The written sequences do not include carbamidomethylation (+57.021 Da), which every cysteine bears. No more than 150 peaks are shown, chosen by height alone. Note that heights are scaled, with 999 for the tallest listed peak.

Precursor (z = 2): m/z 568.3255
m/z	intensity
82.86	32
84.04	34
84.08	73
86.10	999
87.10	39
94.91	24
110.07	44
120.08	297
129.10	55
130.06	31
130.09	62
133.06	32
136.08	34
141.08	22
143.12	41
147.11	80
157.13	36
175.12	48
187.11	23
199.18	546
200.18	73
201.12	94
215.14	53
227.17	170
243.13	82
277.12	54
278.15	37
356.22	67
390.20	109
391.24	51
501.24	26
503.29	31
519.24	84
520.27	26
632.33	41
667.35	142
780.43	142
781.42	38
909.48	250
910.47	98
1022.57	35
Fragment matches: 84.04 (E-18 immonium), 84.08 (K-17 immonium), 86.10 (L/I immonium), 87.10 (L/I immonium M+1), 120.08 (F immonium), 129.10 (y1-18), 130.09 (y1-17), 147.11 (y1), 199.18 (a2), 200.18 (a2 M+1), 215.14 (LE-28 internal), 227.17 (b2), 243.13 (LE internal), 277.12 (FE internal), 278.15 (y2), 356.22 (b3), 390.20 (EIF internal), 391.24 (y3), 503.29 (LEIF internal), 519.24 (EIFE internal), 520.27 (y4), 667.35 (y5), 780.43 (y6), 909.48 (y7), 1022.57 (y8)
Putative peptide: LLEIFELMK
Confidence in the match: 0.99
Elemental formula: C54H90N10O14S
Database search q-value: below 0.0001
Taxon: Bacillus atrophaeus
Stretches of unproven order: none

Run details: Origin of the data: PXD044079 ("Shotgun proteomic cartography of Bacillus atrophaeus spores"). Taxonomy: Bacillus atrophaeus ATCC 9372. Recorded for this sample: strain: ATCC 9372; material: spores; extract: SDS-PAGE single band, trypsin digest. Protease: trypsin. The experiment used Q Exactive HF as its mass spectrometer.